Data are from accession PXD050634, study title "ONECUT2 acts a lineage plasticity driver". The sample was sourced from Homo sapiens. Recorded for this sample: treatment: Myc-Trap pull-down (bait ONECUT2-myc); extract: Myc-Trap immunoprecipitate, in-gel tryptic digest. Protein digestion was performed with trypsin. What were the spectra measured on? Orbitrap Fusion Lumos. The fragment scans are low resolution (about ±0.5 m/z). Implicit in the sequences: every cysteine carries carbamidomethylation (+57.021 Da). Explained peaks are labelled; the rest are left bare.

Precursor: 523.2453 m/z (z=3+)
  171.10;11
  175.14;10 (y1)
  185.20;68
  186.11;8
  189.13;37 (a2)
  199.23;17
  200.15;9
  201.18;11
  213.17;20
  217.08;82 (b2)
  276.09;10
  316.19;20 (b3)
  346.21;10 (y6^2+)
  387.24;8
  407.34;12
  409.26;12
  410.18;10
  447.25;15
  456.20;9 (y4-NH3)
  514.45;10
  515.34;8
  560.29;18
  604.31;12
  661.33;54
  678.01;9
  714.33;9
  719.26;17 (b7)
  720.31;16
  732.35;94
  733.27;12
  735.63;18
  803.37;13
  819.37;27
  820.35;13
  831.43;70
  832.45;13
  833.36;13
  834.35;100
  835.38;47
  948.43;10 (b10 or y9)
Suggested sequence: DTVCSGVTGAM[Oxidation]NLAR
Chance of being right: 0.99
Mods: oxidation on M11
Monoisotopic mass: 1566.7130 Da
Explained intensity: 20%
Cleavages seen: 5 of 14
Observed mass: 1566.714 Da